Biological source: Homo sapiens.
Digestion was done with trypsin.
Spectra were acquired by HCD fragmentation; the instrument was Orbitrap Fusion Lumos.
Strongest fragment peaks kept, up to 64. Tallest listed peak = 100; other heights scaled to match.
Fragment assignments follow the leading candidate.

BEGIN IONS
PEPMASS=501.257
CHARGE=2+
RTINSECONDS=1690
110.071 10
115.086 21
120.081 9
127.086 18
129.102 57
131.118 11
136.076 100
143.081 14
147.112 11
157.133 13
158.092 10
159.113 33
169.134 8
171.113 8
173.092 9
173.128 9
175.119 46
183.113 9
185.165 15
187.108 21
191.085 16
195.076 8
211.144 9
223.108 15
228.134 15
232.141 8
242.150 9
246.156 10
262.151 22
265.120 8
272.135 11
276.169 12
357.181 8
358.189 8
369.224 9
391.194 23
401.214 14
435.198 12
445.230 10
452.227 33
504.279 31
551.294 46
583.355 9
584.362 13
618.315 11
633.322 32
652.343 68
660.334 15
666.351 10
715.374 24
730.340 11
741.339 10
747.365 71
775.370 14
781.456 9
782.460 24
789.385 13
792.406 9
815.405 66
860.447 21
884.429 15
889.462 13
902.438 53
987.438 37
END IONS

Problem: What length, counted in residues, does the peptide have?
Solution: The peptide has 8 residues.

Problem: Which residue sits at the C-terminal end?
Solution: It is arginine (R).

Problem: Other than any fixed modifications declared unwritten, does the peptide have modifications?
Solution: Nope.

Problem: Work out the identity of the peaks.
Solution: 136.076 [Imm-Y], 652.343 [y5], 815.405 [y6], 902.438 [y7], 175.119 [y1], 551.294 [y4], 159.113 [a2], 452.227 [y3], 187.108 [b2], 884.429 [y7-H2O], 435.198 [y3-NH3], 272.135 [y2-NH3], 158.092 [y1-NH3]

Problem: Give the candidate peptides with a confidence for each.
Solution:
* VSYTVYNR	0.99